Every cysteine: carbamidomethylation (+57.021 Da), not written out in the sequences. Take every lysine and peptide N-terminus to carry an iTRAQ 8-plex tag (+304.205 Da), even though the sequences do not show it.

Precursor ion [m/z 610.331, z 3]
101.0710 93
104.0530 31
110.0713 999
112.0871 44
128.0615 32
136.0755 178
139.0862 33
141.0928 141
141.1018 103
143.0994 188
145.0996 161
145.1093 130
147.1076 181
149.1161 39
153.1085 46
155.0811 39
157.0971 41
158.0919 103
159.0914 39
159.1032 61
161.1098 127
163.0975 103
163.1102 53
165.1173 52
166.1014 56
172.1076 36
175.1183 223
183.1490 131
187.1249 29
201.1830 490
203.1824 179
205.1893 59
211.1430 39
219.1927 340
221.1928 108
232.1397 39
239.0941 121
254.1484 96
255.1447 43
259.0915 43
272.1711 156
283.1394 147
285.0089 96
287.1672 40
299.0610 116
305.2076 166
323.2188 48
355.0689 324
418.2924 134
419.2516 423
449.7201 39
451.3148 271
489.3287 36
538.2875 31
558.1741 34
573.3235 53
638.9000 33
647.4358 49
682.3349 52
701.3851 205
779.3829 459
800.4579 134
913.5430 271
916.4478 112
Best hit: NPGQVIHPGVMYGR
Match confidence: 99%
Mods: only the fixed ones; Molecular formula: C74[13C]7H129N24[15N]O21S; Calculated monoisotopic mass: 1827.9721 Da; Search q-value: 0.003; From protein: Opine dehydrogenase domain-containing protein (PCOR1329_LOCUS15745, A0ABN9QYK9); Precursor neutral mass: 1827.971 Da
Matched peaks: {"y1": 175.1183, "y2": 232.1397, "y6": 682.3349, "y7": 779.3829, "y8": 916.4478, "b1": 419.2516, "b3": 573.3235, "b4": 701.3851, "b5": 800.4579, "b6": 913.5430, "y1-NH3": 158.0919, "internal PGV": 254.1484, "internal PGQ": 283.1394, "imm. Q": 101.0710, "imm. M": 104.0530, "imm. H": 110.0713, "imm. R-NH3": 112.0871, "imm. Y": 136.0755}

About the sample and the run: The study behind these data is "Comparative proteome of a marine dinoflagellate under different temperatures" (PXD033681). Organism: Prorocentrum donghaiense. Sample conditions: material: cells; medium: K medium in filtered seawater (30 psu); itraq mix: 19, 22, 25 and 28 °C, two biological replicates each. For digestion, trypsin was used. Fragment spectra were generated by HCD and measured on Q Exactive.